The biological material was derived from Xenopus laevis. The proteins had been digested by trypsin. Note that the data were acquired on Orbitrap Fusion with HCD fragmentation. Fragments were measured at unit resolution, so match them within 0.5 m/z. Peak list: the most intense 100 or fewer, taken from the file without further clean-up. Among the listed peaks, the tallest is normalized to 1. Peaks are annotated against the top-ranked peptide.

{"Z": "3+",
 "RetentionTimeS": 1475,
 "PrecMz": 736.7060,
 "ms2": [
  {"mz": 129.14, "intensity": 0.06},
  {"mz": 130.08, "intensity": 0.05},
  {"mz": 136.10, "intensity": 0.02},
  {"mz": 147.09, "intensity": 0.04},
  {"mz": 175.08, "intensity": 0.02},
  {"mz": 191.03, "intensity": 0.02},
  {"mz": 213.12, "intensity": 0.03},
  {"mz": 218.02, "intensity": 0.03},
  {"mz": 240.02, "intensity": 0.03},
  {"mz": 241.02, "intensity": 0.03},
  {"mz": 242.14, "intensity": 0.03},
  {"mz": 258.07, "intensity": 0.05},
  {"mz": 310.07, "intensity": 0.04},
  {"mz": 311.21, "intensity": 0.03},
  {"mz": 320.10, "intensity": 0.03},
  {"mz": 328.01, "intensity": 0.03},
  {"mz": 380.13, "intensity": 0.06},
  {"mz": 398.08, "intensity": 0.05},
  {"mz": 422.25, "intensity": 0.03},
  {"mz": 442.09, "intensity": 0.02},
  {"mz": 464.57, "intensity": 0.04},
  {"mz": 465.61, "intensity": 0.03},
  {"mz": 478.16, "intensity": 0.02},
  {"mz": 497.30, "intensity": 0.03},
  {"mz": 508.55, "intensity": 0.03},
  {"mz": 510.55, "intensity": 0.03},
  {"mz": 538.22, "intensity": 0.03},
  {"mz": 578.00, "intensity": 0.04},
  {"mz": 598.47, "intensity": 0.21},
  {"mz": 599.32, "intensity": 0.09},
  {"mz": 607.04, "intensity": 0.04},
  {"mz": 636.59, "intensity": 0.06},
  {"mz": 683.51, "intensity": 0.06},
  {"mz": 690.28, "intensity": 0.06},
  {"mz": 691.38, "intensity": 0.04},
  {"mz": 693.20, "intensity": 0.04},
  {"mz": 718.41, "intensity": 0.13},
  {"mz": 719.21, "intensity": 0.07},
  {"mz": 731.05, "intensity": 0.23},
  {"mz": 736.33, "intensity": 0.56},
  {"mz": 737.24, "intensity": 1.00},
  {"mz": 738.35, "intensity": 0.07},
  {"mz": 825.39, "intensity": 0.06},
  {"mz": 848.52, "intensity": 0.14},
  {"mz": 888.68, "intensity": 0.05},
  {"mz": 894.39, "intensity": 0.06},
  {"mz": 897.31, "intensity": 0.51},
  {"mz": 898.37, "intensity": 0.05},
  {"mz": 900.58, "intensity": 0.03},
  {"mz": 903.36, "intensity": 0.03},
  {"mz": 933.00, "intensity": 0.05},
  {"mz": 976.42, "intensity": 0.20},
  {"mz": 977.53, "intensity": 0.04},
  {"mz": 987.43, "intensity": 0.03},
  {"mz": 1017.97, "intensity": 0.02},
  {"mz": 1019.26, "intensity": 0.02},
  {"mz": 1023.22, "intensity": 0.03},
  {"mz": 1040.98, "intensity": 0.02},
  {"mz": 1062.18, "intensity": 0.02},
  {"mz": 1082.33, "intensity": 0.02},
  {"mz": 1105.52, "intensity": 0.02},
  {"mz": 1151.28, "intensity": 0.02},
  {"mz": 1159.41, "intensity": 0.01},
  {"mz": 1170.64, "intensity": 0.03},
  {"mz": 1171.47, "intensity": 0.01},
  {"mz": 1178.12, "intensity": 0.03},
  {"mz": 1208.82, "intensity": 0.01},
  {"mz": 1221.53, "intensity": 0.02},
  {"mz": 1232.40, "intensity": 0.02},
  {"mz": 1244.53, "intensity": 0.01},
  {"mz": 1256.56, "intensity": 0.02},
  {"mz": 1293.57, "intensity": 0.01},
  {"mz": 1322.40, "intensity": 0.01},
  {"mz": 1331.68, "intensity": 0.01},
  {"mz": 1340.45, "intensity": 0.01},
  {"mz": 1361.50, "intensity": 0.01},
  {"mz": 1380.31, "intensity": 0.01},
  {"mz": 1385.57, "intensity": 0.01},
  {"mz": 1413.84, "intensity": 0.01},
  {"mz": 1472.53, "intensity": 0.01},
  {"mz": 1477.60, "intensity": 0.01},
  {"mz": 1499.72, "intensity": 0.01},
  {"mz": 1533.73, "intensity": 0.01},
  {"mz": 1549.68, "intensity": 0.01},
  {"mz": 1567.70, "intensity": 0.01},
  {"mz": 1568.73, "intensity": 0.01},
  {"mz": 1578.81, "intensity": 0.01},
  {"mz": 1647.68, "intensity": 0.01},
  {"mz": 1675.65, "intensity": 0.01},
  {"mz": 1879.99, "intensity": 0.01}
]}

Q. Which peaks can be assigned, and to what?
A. 147.09 (y1 +K) | 218.02 (y2 +A) | 191.03 (y3++ +Y) | 894.39 (y9) | 1159.41 (y12 +PPA) | 1256.56 (y13 +P) | 1499.72 (y15 +SR) | 848.52 (y17++ +PV) | 897.31 (y18++ +P) | 598.47 (y18+++) | 976.42 (y20++ +SA) | 258.07 (b2 +QE) | 129.14 (y1-H2O) | 240.02 (b2-H2O) | 241.02 (b2-NH3) | 398.08 (b4-H2O) | 731.05 (precursor-H2O+++) | 136.10 (imm Y)

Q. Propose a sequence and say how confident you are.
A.
- QESAPPVSRPPPAGPSQSGYAK (confidence 0.99)

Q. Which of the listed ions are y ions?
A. y1, y2, y3, y9, y12, y13, y15, y17, y18 and y20.